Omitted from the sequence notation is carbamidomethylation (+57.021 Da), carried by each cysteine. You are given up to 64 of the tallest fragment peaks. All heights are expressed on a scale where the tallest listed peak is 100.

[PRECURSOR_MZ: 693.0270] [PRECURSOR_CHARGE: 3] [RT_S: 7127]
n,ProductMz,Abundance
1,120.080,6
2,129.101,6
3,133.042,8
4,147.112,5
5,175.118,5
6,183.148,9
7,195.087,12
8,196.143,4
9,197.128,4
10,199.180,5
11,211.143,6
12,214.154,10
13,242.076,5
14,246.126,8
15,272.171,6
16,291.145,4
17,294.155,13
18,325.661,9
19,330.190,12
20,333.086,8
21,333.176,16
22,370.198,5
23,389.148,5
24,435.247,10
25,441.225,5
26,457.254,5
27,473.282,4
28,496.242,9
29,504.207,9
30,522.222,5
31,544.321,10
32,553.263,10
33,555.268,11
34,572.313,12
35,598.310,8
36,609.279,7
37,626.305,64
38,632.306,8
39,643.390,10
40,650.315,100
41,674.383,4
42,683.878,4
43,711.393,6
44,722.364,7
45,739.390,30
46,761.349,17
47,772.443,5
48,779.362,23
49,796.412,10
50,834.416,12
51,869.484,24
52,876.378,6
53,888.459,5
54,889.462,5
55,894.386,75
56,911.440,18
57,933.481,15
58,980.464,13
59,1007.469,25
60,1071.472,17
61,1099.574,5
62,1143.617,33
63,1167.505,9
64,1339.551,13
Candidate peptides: {"LIFENDFVTEPEVAAQVR": "90%"}
Modifications: none
Chemical formula: C94H145N23O30
Bonds covered: 7 of 17
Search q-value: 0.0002
Protein match: HTH-type transcriptional activator FasR (fasR, O05858)
Residues: 136-153
Identified fragments: {"immonium F": 120.080, "y1": 175.118, "a2": 199.180, "y8(2+)": 435.247, "y4": 473.282, "y5": 544.321, "y6": 643.390, "y13-NH3(2+)": 722.364, "y7": 772.443, "y8": 869.484, "y10": 1099.574}
Probable co-eluting peptide: GHVFNALGDCLDEPGYGEK, 3+, precursor 693.31. Ions: y1 147.112, b2 195.087, b3 294.155, y3 333.176, b4 441.225, y4 496.242, y5 553.263, b5 555.268, b6 626.305, y6 650.315, b7 739.390, y7 779.362, b8 796.412, y8 894.386, b9 911.440, y9 1007.469, b10 1071.472, y10 1167.505, y12 1339.551

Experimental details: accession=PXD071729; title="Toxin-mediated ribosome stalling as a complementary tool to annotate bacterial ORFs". Material from Mycobacterium tuberculosis H37Rv was analysed. Cleavage enzyme: trypsin. Note that the instrument was Orbitrap Eclipse.